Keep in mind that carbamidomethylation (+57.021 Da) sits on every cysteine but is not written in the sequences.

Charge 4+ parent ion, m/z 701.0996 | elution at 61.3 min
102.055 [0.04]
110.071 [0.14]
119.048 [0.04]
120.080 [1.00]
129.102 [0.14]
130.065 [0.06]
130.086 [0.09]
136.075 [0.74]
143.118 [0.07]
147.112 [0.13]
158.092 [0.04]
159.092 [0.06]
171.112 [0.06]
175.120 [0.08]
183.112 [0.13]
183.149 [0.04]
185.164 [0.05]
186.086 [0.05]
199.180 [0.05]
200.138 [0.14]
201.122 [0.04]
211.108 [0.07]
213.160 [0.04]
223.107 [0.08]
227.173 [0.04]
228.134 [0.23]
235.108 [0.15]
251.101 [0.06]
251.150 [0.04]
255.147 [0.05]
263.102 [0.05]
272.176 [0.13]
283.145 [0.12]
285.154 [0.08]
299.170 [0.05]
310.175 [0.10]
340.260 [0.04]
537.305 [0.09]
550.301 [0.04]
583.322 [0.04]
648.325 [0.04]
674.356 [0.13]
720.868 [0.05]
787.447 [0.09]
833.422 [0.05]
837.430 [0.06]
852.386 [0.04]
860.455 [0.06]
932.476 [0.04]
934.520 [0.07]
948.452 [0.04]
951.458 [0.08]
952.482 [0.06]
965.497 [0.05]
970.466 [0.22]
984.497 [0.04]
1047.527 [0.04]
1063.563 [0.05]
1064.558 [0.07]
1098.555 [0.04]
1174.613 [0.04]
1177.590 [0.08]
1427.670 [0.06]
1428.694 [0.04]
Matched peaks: 147.112 [y1 +K], 310.175 [y2 +Y], 537.305 [y4 +NL], 674.356 [y5 +H], 787.447 [y6 +I], 934.520 [y7 +F], 1063.563 [y8 +E], 1177.590 [y9 +N], 1427.670 [y11 +SY], 228.134 [b2 +IN], 299.170 [b3 +A], 965.497 [b9], 1064.558 [b10 +V], 129.102 [y1-18], 130.086 [y1-17], 211.108 [b2-17], 948.452 [b9-17], 1047.527 [b10-17], 200.138 [a2], 143.118 [AV-28 internal], 158.092 [NA-28 internal], 171.112 [AV internal], 185.164 [VI-28 internal], 186.086 [NA internal], 213.160 [VI internal], 223.107 [YS-28 internal], 251.101 [YS internal], 251.150 [IH internal], 285.154 [NAV internal], 102.055 [Imm-E], 110.071 [Imm-H], 120.080 [Imm-F], 136.075 [Imm-Y]
Peptide matches:
1) INAVIHEMGVFYSYNEFIHNLYK: 0.99
PTMs: none
Formula: C132H189N31O35S
Precursor error: +0.4 ppm
Matched intensity: 68%
Bond coverage: 13 of 22
Neutral mass: 2800.369 Da

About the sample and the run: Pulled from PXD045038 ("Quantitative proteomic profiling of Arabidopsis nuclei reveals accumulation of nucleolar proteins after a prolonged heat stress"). Sample organism: Arabidopsis thaliana. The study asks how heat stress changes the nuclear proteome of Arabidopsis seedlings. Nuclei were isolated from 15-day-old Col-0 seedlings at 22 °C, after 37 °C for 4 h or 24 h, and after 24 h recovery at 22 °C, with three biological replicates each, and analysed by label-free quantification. Conditions of this sample: strain: Col-0; material: seedling nuclei; time: 15-day-old seedlings; medium: MS medium with 1% sucrose; extract: nuclear protein extract. The enzyme used for digestion was trypsin. Instrument of acquisition: Q Exactive Plus.